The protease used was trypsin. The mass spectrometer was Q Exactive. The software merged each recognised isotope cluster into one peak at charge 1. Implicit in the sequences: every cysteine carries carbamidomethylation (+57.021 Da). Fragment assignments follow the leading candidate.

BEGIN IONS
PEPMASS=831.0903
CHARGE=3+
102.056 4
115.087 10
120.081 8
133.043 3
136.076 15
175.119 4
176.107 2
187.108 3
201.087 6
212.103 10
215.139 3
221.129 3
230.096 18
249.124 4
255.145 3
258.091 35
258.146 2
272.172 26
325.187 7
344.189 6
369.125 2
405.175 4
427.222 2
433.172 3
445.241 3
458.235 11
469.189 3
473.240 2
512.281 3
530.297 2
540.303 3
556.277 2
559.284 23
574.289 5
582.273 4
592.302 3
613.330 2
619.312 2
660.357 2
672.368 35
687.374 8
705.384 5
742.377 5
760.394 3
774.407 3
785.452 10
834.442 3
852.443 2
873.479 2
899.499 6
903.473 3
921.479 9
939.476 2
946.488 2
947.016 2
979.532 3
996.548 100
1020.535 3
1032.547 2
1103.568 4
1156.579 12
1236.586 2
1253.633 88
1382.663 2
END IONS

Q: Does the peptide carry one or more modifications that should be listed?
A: No, none.

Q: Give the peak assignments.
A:
mz,ion
175.119,y1
272.172,y2
458.235,y4
559.284,y5
672.368,y6
785.452,y7
899.499,y8
996.548,y9
1156.579,y10
1253.633,y11
1382.663,y12
249.124,b2
592.302,b5
705.384,b6
852.443,b7
939.476,b8
255.145,y2-NH3
445.241,b4-H2O
574.289,b5-H2O
687.374,b6-H2O
834.442,b7-H2O
921.479,b8-H2O
1020.535,b9-H2O
221.129,a2
187.108,internal SV
201.087,internal AE
212.103,internal PN
215.139,internal TL
230.096,internal PC-CO
258.091,internal PC
258.146,internal SVA
325.187,internal PNI
469.189,internal PCPN
582.273,internal PCPNI
102.056,imm(E)
120.081,imm(F)
133.043,imm(C(cam))

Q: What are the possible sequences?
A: FTLTELFSVAEPCPNILTGEPR 0.99

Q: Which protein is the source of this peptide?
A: Metacaspase (Tb11.02.0730, Q386I9), residues 342 to 363.

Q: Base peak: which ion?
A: Peak at m/z 996.548, assigned y9: the last 9 residues (PNILTGEPR), charge 1+.